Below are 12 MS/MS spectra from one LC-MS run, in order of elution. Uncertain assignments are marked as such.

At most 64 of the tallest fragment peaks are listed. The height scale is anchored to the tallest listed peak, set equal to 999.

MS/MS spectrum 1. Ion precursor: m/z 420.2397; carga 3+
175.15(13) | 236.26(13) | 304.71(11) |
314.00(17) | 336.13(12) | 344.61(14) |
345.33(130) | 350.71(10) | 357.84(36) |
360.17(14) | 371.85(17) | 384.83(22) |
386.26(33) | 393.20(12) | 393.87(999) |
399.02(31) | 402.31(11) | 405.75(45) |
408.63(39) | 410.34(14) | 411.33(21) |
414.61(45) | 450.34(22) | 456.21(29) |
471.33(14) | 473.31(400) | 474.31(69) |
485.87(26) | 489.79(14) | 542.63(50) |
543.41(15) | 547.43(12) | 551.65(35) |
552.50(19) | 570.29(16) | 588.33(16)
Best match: (tmt)-RSPTN(deam)LANR, moderate
Annotation: 345.33 -> y6(2+), 386.26 -> b1, 450.34 -> b6(2+), 485.87 -> b7(2+), 393.87 -> y7(2+) or b5(2+), 473.31 -> y4 or b2

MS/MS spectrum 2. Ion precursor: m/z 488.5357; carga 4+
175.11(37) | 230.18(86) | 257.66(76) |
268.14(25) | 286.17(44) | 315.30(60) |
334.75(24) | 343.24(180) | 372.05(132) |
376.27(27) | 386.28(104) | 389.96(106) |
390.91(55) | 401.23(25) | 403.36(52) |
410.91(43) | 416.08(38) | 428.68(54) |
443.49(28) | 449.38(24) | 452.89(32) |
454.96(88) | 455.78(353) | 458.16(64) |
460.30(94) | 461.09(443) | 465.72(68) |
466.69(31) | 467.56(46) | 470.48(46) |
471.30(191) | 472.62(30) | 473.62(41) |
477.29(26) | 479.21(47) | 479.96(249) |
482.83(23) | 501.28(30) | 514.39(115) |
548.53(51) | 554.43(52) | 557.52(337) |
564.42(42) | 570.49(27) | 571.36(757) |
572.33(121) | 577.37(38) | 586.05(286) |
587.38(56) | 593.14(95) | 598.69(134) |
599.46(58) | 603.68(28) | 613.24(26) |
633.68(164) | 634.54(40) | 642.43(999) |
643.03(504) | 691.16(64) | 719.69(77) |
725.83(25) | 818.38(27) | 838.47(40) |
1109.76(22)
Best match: (tmt)-GVQGPP(ox)GPTGK(tmt)P(ox)GRR, moderate
Annotation: 175.11 -> y1, 501.28 -> y4, 557.52 -> y8(2+), 372.05 -> y8(3+), 586.05 -> y9(2+), 642.43 -> y10(2+), 691.16 -> y11(2+), 461.09 -> y11(3+), 719.69 -> y12(2+), 479.96 -> y12(3+), 386.28 -> b2, 514.39 -> b3, 571.36 -> b4, 838.47 -> b7, 593.14 -> b14(3+), 633.68 -> y10-H2O(2+), 572.33 -> b4 M+1

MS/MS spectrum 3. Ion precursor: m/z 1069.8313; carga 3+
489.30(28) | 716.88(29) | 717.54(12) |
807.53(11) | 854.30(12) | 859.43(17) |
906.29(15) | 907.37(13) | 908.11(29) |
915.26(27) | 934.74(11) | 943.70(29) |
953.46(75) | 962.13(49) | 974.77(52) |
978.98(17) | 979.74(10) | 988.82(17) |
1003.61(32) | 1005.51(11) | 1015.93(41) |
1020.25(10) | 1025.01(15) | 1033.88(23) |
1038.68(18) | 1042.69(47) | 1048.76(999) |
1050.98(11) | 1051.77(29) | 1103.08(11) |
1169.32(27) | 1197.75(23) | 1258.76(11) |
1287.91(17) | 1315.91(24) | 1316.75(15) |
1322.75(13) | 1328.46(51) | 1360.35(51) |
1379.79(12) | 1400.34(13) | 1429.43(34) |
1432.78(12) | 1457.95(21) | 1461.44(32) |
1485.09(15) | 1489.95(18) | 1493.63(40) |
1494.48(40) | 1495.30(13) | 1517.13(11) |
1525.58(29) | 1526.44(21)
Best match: not identified

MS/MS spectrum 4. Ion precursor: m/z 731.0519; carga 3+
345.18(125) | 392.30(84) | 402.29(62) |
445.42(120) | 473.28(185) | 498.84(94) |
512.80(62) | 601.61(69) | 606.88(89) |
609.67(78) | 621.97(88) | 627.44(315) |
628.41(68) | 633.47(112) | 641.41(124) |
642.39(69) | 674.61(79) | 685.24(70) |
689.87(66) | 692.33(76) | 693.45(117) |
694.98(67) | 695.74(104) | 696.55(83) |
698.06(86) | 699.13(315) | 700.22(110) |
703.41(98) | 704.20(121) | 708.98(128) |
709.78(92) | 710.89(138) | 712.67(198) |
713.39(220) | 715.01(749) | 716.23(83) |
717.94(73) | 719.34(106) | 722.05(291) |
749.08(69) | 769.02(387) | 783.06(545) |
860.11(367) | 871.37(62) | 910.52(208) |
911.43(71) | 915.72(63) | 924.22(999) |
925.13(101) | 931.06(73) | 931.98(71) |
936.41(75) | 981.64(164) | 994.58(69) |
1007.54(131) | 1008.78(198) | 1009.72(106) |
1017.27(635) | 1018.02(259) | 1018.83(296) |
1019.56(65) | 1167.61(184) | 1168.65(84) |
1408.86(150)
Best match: (tmt)-DGAP(ox)GRPGAP(ox)GSP(ox)GLPGQIGR, very low / (tmt)-DGAPGRP(ox)GAP(ox)GSP(ox)GLPGQIGR, very low / (tmt)-DGAPGRP(ox)GAP(ox)GSPGLP(ox)GQIGR, very low
Localization is not certain.
Annotation under the best match: 627.44 -> y6, 910.52 -> y9, 1167.61 -> y12, 402.29 -> b2, 512.80 -> b9(2+), 641.41 -> b12(2+), 698.06 -> b13(2+), 783.06 -> b15(2+), 936.41 -> b8-NH3, 1007.54 -> b9-NH3, 345.18 -> y3 or b1, 473.28 -> y4 or b3, 860.11 -> y18(2+) or b17(2+), 924.22 -> y20(2+) or b18(2+), 628.41 -> y6 M+1, 911.43 -> y9 M+1, 1168.65 -> y12 M+1

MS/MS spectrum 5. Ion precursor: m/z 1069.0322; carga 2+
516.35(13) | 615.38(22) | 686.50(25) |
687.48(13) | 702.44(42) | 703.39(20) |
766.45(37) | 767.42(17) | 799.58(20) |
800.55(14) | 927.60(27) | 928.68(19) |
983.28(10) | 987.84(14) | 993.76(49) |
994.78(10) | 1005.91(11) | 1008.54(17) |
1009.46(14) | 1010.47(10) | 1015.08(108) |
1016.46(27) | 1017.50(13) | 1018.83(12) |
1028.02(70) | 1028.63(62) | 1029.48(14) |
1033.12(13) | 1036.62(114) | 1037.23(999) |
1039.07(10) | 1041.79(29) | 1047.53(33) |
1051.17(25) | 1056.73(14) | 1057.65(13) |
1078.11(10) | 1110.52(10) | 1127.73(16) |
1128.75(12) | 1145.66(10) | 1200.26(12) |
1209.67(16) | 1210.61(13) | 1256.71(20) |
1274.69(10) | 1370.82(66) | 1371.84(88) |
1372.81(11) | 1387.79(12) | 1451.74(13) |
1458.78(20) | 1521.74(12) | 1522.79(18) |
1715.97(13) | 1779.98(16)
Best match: (tmt)-QGTVALQEAQDTM(ox)QGTGR picked at isotope +1, high
Modified residues: a TMT 6/10/11-plex tag on the N-terminus and oxidation on M13; Backbone bonds with an ion: 6 of 17; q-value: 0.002
Annotation: 766.45 -> y7, 615.38 -> b4, 686.50 -> b5, 799.58 -> b6, 927.60 -> b7, 1127.73 -> b9, 1370.82 -> b11, 1028.63 -> a8, 687.48 -> b5 M+1, 767.42 -> y7 M+1, 928.68 -> b7 M+1, 1128.75 -> b9 M+1

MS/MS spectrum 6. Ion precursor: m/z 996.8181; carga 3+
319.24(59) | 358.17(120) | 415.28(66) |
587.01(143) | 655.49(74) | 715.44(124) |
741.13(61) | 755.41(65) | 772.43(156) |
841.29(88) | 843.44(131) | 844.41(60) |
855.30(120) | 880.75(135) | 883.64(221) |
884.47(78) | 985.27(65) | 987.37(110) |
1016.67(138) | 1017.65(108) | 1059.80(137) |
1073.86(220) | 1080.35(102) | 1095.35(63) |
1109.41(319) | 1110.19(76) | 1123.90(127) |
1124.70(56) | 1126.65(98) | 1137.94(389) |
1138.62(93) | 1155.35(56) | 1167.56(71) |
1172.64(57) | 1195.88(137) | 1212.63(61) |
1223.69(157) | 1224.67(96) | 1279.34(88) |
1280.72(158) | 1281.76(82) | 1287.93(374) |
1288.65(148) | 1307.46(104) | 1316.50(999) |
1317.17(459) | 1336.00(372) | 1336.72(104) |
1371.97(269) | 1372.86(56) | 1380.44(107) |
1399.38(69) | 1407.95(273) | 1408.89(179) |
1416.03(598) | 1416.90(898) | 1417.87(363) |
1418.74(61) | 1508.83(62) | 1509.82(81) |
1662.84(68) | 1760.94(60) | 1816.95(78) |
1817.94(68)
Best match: (tmt)-QGPSGSSGERGPPGPMGPP(ox)GLAGPP(ox)GESGR, moderate
Annotation: 319.24 -> y3, 715.44 -> y7, 772.43 -> y8, 843.44 -> y9, 1126.65 -> y12, 1223.69 -> y13, 1280.72 -> y14, 1508.83 -> y16, 1662.84 -> y18, 880.75 -> y19(2+), 1816.95 -> y20, 987.37 -> y21(2+), 1080.35 -> y23(2+), 1123.90 -> y24(2+), 1195.88 -> y26(2+), 1287.93 -> y28(2+), 1316.50 -> y29(2+), 415.28 -> b2, 1016.67 -> b9, 1172.64 -> b10, 587.01 -> b10(2+), 741.13 -> b14(2+), 855.30 -> b16(2+), 883.64 -> b17(2+), 1073.86 -> b21(2+), 1109.41 -> b22(2+), 1137.94 -> b23(2+), 1336.00 -> b27(2+), 1407.95 -> b29(2+), 1212.63 -> b11-NH3, 358.17 -> b1 or y7(2+), 844.41 -> y9 M+1, 1017.65 -> b9 M+1, 1224.67 -> y13 M+1, 1281.76 -> y14 M+1, 1817.94 -> y20 M+1

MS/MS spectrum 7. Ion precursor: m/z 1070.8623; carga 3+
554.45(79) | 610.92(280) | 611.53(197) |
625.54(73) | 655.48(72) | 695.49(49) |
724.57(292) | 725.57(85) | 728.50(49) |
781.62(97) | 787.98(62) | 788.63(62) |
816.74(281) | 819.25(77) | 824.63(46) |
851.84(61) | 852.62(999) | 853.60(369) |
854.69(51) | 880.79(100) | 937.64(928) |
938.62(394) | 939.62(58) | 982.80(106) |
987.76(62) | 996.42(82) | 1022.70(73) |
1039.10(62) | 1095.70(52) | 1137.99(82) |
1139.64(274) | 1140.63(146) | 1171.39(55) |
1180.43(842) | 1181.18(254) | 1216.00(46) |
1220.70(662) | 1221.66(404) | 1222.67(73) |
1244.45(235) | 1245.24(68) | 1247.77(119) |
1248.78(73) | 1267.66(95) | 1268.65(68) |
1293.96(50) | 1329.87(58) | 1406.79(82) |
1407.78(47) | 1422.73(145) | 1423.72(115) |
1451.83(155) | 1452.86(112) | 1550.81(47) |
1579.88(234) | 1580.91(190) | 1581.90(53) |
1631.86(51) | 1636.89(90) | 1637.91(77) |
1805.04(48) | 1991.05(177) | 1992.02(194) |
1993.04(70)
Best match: (tmt)-GPP(ox)GAVGAP(ox)GPQGFQGPAGEPGEPGQTGPAGPR, very low
Annotation: 655.48 -> y7, 937.64 -> y10, 1220.70 -> y13, 610.92 -> y13(2+), 1406.79 -> y15, 787.98 -> y17(2+), 1631.86 -> y18, 816.74 -> y18(2+), 880.79 -> y19(2+), 982.80 -> y21(2+), 1180.43 -> y25(2+), 1244.45 -> y27(2+), 1293.96 -> y28(2+), 625.54 -> b5, 724.57 -> b6, 781.62 -> b7, 852.62 -> b8, 1022.70 -> b10, 1247.77 -> b12, 1451.83 -> b14, 1579.88 -> b15, 1636.89 -> b16, 819.25 -> b16(2+), 1805.04 -> b18, 1991.05 -> b20, 996.42 -> b20(2+), 1137.99 -> b23(2+), 824.63 -> a8, 725.57 -> b6 M+1, 853.60 -> b8 M+1, 938.62 -> y10 M+1, 1221.66 -> y13 M+1, 1248.78 -> b12 M+1, 1407.78 -> y15 M+1, 1452.86 -> b14 M+1, 1580.91 -> b15 M+1, 1637.91 -> b16 M+1, 1992.02 -> b20 M+1

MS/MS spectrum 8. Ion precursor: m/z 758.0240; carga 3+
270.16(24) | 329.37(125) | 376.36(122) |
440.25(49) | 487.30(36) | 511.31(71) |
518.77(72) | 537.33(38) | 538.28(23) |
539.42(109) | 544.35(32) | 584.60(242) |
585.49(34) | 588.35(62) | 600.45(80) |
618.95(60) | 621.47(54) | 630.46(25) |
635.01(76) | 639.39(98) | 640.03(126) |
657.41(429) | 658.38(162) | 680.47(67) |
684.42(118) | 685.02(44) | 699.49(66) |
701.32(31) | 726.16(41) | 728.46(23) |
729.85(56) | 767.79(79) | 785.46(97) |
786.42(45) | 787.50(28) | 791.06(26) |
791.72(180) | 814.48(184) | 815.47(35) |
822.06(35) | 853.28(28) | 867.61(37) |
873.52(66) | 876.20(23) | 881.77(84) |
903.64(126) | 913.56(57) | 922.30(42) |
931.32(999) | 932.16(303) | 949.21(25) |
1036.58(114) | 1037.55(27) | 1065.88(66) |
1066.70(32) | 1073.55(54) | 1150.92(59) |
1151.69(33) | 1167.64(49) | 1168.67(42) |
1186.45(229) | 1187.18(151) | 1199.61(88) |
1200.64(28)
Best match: (tmt)-TAVEDQYYC(cam)VDC(cam)YK(tmt), high
Modified residues: a TMT 6/10/11-plex tag on the N-terminus, carbamidomethylation on C9, carbamidomethylation on C12 and a TMT 6/10/11-plex tag on K14; Backbone bonds with an ion: 9 of 13; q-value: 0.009
Annotation: 376.36 -> y1, 539.42 -> y2, 699.49 -> y3, 814.48 -> y4, 913.56 -> y5, 1073.55 -> y6, 537.33 -> y6(2+), 618.95 -> y7(2+), 822.06 -> y10(2+), 630.46 -> b4, 873.52 -> b6, 1036.58 -> b7, 1199.61 -> b8, 600.45 -> b8(2+), 680.47 -> b9(2+), 867.61 -> b12(2+), 815.47 -> y4 M+1, 1037.55 -> b7 M+1, 1200.64 -> b8 M+1

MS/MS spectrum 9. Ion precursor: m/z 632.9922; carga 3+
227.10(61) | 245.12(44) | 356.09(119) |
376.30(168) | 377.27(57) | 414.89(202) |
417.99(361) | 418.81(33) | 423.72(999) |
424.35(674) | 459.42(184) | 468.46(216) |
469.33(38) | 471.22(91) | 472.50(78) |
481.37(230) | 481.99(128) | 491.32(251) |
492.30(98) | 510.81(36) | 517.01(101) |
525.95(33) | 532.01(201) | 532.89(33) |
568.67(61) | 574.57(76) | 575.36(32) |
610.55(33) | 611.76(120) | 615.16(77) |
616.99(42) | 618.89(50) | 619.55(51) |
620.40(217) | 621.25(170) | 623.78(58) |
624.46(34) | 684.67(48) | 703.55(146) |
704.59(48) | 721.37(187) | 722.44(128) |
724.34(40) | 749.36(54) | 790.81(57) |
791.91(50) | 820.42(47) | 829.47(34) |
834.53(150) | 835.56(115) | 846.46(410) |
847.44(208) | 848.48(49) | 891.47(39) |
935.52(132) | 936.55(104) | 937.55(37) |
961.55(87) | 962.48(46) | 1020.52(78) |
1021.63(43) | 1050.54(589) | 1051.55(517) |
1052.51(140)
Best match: (tmt)-AFASDITDPEEDK(tmt) picked at isotope +1, very high
Modified residues: a TMT 6/10/11-plex tag on the N-terminus and a TMT 6/10/11-plex tag on K13; Backbone bonds with an ion: 8 of 12; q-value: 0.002
Annotation: 376.30 -> y1, 491.32 -> y2, 620.40 -> y3, 749.36 -> y4, 846.46 -> y5, 423.72 -> y5(2+), 961.55 -> y6, 481.37 -> y6(2+), 532.01 -> y7(2+), 721.37 -> b5, 834.53 -> b6, 417.99 -> b6(2+), 935.52 -> b7, 468.46 -> b7(2+), 1050.54 -> b8, 525.95 -> b8(2+), 703.55 -> b11(2+), 829.47 -> y5-NH3, 459.42 -> b7-H2O(2+), 517.01 -> b8-H2O(2+), 377.27 -> y1 M+1, 492.30 -> y2 M+1, 847.44 -> y5 M+1, 962.48 -> y6 M+1

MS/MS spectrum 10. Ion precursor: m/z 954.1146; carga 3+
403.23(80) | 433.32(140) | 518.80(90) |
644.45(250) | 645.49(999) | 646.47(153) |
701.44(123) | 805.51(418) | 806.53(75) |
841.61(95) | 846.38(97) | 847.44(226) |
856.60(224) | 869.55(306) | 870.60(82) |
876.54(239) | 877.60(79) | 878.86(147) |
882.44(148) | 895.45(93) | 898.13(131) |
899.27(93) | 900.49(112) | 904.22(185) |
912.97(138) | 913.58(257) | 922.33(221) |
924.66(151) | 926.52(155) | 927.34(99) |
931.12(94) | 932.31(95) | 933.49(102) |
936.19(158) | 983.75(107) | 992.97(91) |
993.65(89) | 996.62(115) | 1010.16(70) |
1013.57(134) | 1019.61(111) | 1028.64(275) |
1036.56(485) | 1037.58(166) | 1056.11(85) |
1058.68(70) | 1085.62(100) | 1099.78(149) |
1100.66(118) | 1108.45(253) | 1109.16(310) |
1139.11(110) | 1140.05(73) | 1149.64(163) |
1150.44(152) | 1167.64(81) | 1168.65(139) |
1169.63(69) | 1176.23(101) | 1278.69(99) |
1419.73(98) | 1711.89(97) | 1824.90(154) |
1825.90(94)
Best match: (tmt)-QGTQGPAGSSN(deam)GFYEIC(cam)AC(cam)PDGK(tmt), high
Modified residues: a TMT 6/10/11-plex tag on the N-terminus, deamidation on N11, carbamidomethylation on C17, carbamidomethylation on C19 and a TMT 6/10/11-plex tag on K23; Backbone bonds with an ion: 13 of 22; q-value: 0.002
Annotation: 433.32 -> y2, 645.49 -> y4, 805.51 -> y5, 403.23 -> y5(2+), 876.54 -> y6, 1036.56 -> y7, 518.80 -> y7(2+), 1149.64 -> y8, 1278.69 -> y9, 924.66 -> y14(2+), 1109.16 -> y19(2+), 644.45 -> b4, 701.44 -> b5, 869.55 -> b7, 926.52 -> b8, 1013.57 -> b9, 1419.73 -> b13, 1711.89 -> b15, 856.60 -> b15(2+), 1824.90 -> b16, 912.97 -> b16(2+), 992.97 -> b17(2+), 1028.64 -> b18(2+), 847.44 -> b15-H2O(2+), 904.22 -> b16-H2O(2+), 1099.78 -> b19-H2O(2+), 996.62 -> y16(2+) or b9-NH3, 1019.61 -> b18-H2O(2+) or y7-NH3, 646.47 -> y4 M+1, 806.53 -> y5 M+1, 870.60 -> b7 M+1, 877.60 -> y6 M+1, 927.34 -> b8 M+1, 1037.58 -> y7 M+1, 1825.90 -> b16 M+1

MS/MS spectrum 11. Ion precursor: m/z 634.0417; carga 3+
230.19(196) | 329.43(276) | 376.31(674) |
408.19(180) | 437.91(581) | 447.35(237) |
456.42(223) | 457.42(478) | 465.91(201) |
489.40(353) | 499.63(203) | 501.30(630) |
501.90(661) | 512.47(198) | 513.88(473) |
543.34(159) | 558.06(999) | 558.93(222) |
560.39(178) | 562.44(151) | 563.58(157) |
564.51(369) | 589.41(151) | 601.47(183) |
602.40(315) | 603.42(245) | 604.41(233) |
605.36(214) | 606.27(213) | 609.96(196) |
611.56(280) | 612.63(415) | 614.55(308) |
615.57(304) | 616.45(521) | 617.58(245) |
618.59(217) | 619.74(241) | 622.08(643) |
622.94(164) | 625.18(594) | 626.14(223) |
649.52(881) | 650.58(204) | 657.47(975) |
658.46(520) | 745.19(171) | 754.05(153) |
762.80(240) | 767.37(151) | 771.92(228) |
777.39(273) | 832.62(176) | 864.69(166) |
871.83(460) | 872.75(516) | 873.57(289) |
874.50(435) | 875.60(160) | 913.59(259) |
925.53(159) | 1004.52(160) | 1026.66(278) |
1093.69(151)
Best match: (tmt)-GDVTTQ(deam)VALQPALK(tmt), high
Modified residues: a TMT 6/10/11-plex tag on the N-terminus, deamidation on Q6 and a TMT 6/10/11-plex tag on K14; Backbone bonds with an ion: 7 of 13; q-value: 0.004
Annotation: 376.31 -> y1, 489.40 -> y2, 560.39 -> y3, 657.47 -> y4, 329.43 -> y4(2+), 501.30 -> b3, 602.40 -> b4, 501.90 -> b8(2+), 457.42 -> b7-H2O(2+), 754.05 -> b13-H2O(2+), 658.46 -> y4 M+1

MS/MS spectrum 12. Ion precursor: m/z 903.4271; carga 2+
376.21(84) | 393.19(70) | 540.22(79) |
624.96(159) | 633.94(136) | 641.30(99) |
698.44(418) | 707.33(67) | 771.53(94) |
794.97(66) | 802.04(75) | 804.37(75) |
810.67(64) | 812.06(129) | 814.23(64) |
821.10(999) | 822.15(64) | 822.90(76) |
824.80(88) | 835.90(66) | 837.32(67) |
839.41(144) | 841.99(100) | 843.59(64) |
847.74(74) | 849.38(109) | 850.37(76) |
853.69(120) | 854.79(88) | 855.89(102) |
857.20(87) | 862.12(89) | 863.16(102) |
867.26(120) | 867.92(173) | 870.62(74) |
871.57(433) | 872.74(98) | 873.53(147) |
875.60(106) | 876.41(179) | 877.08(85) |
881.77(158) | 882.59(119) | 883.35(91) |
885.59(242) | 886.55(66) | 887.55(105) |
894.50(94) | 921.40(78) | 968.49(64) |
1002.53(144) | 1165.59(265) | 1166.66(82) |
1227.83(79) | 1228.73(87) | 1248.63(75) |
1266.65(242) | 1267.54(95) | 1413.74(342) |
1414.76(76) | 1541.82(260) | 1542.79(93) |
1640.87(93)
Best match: (tmt)-NLTEGEEYTFQVM(ox), very high
Modified residues: a TMT 6/10/11-plex tag on the N-terminus and oxidation on M13; Backbone bonds with an ion: 7 of 12
Annotation: 393.19 -> y3, 540.22 -> y4, 641.30 -> y5, 804.37 -> y6, 873.53 -> b6, 1002.53 -> b7, 1165.59 -> b8, 1266.65 -> b9, 1413.74 -> b10, 1541.82 -> b11, 1640.87 -> b12, 376.21 -> y3-NH3, 894.50 -> precursor-H2O(2+), 1166.66 -> b8 M+1, 1267.54 -> b9 M+1, 1414.76 -> b10 M+1, 1542.79 -> b11 M+1

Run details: The biological material was derived from Mus musculus. The peptides result from digestion with trypsin. The instrument was Orbitrap Fusion Lumos, and the fragmentation method was CID. Expect fragment mass errors of up to 0.5 m/z.